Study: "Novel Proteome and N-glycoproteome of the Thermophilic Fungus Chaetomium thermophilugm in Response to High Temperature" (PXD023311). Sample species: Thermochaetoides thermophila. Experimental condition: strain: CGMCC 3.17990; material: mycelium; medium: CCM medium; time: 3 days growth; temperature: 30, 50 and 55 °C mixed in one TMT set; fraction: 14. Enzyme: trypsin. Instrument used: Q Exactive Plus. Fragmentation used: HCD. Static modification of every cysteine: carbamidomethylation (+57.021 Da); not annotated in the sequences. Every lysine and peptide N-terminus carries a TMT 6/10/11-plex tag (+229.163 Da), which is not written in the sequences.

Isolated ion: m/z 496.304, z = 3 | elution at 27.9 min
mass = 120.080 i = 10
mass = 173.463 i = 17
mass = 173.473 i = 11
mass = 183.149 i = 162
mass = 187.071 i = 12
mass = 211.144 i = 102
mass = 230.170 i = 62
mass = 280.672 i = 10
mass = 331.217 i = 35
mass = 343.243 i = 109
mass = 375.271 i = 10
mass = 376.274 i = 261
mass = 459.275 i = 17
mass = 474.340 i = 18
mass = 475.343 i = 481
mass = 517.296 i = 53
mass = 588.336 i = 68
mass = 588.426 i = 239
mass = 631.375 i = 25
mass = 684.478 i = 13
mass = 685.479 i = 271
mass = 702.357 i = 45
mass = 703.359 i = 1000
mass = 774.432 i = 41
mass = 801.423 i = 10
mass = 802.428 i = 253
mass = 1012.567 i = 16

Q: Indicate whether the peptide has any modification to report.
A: Nope.

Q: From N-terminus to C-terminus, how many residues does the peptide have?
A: 9 residues.

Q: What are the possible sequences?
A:
- TWADVPLVK [very strong]

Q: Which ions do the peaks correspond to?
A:
183.149 internal PL-CO
187.071 internal AD
211.144 internal PL
230.170 tag ion
331.217 b1+
343.243 y4++
376.274 y1+
475.343 y2+
517.296 b2+
588.336 b3+
588.426 y3+
685.479 y4+
703.359 b4+
774.432 a5+
802.428 b5+
1012.567 b7+

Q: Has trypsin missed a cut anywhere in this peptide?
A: Zero missed sites.

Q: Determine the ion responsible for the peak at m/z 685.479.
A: That peak, m/z 685.479, is y4+: the last 4 residues (PLVK), charge 1+.

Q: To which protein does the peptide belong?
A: Putative suppressor of profilin protein (CTHT_0036620, G0S7K3, Chaetomium thermophilum), residues 849 to 857.